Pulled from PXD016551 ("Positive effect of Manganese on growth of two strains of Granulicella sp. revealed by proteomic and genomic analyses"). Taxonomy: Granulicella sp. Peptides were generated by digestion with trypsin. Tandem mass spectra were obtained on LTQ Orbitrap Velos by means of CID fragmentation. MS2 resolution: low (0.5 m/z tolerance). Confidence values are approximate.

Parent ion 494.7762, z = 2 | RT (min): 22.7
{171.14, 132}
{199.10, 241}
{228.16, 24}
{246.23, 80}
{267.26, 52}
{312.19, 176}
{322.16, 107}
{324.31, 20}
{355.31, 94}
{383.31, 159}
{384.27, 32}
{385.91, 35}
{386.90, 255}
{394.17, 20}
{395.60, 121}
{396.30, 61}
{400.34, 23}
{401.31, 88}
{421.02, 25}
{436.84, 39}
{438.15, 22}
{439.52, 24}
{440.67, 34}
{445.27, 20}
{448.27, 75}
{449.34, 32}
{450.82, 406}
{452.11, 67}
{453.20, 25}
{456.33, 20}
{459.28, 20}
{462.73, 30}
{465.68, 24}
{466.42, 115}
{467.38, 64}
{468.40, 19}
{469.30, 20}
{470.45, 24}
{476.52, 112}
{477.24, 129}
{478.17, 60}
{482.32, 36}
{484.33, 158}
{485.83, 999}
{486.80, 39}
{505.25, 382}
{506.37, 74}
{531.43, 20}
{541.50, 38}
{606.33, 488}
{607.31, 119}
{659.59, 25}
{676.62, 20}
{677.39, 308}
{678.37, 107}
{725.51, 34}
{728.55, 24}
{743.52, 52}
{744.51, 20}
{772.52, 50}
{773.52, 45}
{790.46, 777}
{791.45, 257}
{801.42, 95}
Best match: VVIATGSDAR 0.99
PTMs: none; Elemental formula: C41H73N13O15; Error: +3.0 ppm; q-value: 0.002; Protein match: Dihydrolipoyl dehydrogenase (GRAN_1815, A0A4Q0T452); Location: 157-166; Measured neutral mass: 987.538 Da; Residues whose order the peaks leave open: S7-D8, A9-R10
Assigned peaks: p-H2O++ = 485.83; y8 = 790.46; y6 = 606.33; y5 = 505.25; y7 = 677.39; y8 M+1 = 791.45; y8-H2O++ = 386.90; b2 = 199.10; b3 = 312.19; b4 = 383.31; b5 = 484.33; a2 = 171.14; y6 M+1 = 607.31; b5-H2O = 466.42; y7 M+1 = 678.37; a4 = 355.31; y2 = 246.23; y4 = 448.27; y5 M+1 = 506.37; b8 = 743.52; y8-H2O = 772.52; b6 = 541.50; b8-H2O = 725.51; b4 M+1 = 384.27; y2-H2O = 228.16; y9++ = 445.27; a5 = 456.33; b8 M+1 = 744.51